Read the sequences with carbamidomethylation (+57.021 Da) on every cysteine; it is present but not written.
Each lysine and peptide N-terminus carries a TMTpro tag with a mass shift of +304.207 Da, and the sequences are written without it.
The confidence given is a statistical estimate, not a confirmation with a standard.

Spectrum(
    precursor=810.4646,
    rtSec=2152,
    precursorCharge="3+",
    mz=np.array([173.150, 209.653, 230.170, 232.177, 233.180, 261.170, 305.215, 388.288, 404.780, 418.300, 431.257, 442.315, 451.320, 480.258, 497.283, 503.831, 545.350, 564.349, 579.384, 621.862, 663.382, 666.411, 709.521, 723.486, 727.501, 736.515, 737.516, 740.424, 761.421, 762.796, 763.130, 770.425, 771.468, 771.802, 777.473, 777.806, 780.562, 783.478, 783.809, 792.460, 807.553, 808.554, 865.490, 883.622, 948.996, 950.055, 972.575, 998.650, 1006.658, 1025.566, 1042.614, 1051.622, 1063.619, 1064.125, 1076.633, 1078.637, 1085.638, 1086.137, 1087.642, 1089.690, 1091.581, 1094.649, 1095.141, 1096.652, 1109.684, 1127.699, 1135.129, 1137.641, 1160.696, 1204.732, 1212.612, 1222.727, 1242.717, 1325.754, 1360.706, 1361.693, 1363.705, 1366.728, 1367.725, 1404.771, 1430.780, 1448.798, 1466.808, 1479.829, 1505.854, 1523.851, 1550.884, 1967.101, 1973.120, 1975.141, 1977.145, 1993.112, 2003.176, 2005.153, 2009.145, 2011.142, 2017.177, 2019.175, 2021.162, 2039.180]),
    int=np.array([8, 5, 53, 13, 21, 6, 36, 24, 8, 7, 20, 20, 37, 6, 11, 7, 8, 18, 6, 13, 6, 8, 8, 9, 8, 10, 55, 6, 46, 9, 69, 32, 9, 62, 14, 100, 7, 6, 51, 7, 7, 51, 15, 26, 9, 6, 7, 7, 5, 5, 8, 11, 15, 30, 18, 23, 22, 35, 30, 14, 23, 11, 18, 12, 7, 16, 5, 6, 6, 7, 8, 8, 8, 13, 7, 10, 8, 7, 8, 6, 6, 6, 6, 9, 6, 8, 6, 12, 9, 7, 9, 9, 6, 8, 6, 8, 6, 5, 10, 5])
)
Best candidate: KAPTT[Phospho]DEDKK
Reliability: confident
Mods: phosphorylation on T5
Theoretical neutral mass: 2428.3721 Da
Precursor error: -0.0 ppm
Explained intensity: 32%
Residues the ladder does not order: P3-T4
Marked peaks:
ion	m/z
cleaved tag	305.22
b2++	404.78
y2++	442.32
y1	451.32
b4++	503.83
b5-H3PO4++	545.35
y4++	564.35
y5++	621.86
y6-H3PO4++	663.38
a1	709.52
b1	737.52
prec-H3PO4+++	777.81
a2	780.56
b2	808.55
y2	883.62
y3	998.65
b4	1006.66
b5-H3PO4	1089.69
y4-H2O	1109.68
y4	1127.70
y5	1242.72
y6-H3PO4	1325.75
b8-H3PO4	1448.80
y8-H3PO4	1523.85

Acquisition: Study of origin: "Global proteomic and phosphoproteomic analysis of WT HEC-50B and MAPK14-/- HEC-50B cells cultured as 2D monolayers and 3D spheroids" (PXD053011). The sample derives from Homo sapiens. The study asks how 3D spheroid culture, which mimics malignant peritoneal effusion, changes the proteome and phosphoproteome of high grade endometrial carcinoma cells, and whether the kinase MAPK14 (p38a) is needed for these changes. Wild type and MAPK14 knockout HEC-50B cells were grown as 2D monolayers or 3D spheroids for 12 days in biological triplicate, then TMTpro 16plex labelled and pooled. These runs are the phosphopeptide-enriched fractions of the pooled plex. Experimental condition: strain: HEC-50B; material: cells; time: 12 days culture; extract: phosphopeptides (Fe-NTA enrichment); mixed conditions: wild type and MAPK14 knockout, 2D monolayer and 3D spheroid; fraction: 4. Peptides were generated by digestion with trypsin. Fragment spectra were generated by HCD and measured on Orbitrap Exploris 480.